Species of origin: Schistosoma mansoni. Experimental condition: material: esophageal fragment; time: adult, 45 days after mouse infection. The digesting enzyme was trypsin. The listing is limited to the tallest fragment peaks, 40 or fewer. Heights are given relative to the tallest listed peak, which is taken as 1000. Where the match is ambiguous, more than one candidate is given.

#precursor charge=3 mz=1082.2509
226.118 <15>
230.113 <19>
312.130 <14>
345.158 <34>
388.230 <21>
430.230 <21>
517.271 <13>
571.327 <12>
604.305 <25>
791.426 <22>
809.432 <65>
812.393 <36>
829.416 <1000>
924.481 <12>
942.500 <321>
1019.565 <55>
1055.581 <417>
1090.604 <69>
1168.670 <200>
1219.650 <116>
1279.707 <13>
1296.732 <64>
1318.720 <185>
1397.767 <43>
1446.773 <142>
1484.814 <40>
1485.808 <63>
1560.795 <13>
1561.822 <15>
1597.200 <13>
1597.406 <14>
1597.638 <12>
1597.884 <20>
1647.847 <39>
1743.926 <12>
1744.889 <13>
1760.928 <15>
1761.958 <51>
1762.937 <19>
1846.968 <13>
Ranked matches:
- AIC[+57.0215]ILTHPIAEVQNSLSTQIIIPQSEVNR - 99%
Modifications: carbamidomethylation on C3
Molecular formula: C141H238N40O45S
Monoisotopic mass: 3243.7285 Da
Matched intensity: 95%
Species: Schistosoma mansoni
Order not shown by the fragments: A1-C3, T6-H7, P8-I9, P23-Q24, V27-R29
Peaks accounted for: 226.12 PQ internal | 230.11 TQ internal | 345.16 b3 | 388.23 y3 | 430.23 LSTQ internal | 517.27 y4 | 571.33 b5 | 604.31 y5 | 791.43 b7-H2O | 809.43 b7 | 812.39 y7-NH3 | 829.42 y7 | 924.48 b17²⁺ | 942.50 y8 | 1019.57 b9 | 1055.58 y9 | 1090.60 b10 | 1168.67 y10 | 1219.65 b11 | 1279.71 y11-NH3 | 1296.73 y11 | 1318.72 b12 | 1397.77 y12 | 1446.77 b13 | 1484.81 y13 | 1485.81 y13 13C | 1560.80 b14 | 1597.88 y14 | 1647.85 b15 | 1743.93 b16-NH3 | 1760.93 b16